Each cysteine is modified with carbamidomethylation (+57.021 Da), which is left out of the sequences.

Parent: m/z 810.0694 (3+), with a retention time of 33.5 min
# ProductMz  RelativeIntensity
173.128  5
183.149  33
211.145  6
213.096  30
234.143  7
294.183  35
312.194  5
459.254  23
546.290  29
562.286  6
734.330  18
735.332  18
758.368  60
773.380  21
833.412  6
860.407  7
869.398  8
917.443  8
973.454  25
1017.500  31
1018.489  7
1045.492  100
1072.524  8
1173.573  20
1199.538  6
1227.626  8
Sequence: AIRETSDSGQPITVSQPDSPQSK
Confidence in the match: 99%
Mods: none
Chemical formula: C100H166N30O40
Share of listed intensity explained: 80%
Cleavages seen: 11 of 22
From protein: Iron-sulfur cluster transfer protein NUBPL (DPMN_152002, A0A9D4FJK8)
Measured neutral mass: 2427.186 Da
Order not shown by the fragments: A1-D7, P11-I12, S15-Q16, P17-D18, P20-Q21, S22-K23
Fragment assignments: 183.149 internal-PI-CO, 211.145 internal-PI, 234.143 y2, 294.183 internal-PIT-H2O, 312.194 internal-PIT, 459.254 y4, 546.290 y5, 758.368 y7, 773.380 b7, 860.407 b8, 869.398 y8-NH3, 917.443 b9, 973.454 y9, 1017.500 a10, 1045.492 b10, 1072.524 y10, 1173.573 y11

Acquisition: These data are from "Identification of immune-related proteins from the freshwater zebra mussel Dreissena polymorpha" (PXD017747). The sample was prepared from Dreissena polymorpha. The protease used was trypsin. What were the spectra measured on? Q Exactive HF.